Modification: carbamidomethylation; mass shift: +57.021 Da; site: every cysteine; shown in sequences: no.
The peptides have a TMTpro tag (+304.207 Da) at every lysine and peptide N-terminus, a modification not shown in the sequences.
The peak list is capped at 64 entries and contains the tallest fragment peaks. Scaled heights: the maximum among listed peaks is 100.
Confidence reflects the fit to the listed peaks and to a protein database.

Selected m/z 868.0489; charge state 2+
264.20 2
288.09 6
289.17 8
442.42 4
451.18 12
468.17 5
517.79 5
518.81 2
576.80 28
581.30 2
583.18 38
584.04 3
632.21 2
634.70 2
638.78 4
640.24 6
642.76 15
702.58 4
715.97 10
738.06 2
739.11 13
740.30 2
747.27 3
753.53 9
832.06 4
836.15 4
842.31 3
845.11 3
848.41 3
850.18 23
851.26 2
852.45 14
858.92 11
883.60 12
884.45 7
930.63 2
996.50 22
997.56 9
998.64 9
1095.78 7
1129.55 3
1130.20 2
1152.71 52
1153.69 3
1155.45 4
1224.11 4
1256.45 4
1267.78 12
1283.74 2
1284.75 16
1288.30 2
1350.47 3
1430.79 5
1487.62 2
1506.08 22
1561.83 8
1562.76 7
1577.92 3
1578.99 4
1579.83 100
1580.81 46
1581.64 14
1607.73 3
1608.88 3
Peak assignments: 1152.71 -> y5; 583.18 -> b2; 576.80 -> y5(2+); 996.50 -> y3; 1284.75 -> b6; 642.76 -> b6(2+); 852.45 -> b5; 451.18 -> y1; 883.60 -> y2; 1267.78 -> y6; 858.92 -> parent-H2O(2+); 997.56 -> y3+i; 1095.78 -> y4; 884.45 -> y2+i; 640.24 -> b3; 468.17 -> b1; 584.04 -> b2+i; 1153.69 -> y5+i
Likeliest peptide: YDGVIKK - 0.99
Modifications: only the fixed ones
Calculated monoisotopic mass: 1734.0861 Da
Intensity explained: 42%
Protein: Lipoamide acyltransferase component of branched-chain alpha-keto acid dehydrogenase complex, mitochondrial (DBT, P11182)
Protein positions: 114-120
Organism: Homo sapiens
Measured neutral mass: 1734.083 Da

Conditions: The sample was obtained from Homo sapiens. Proteins were cut into peptides with trypsin. These are CID spectra acquired on Orbitrap Fusion Lumos. Fragment masses are of low resolution, good to about 0.5 m/z.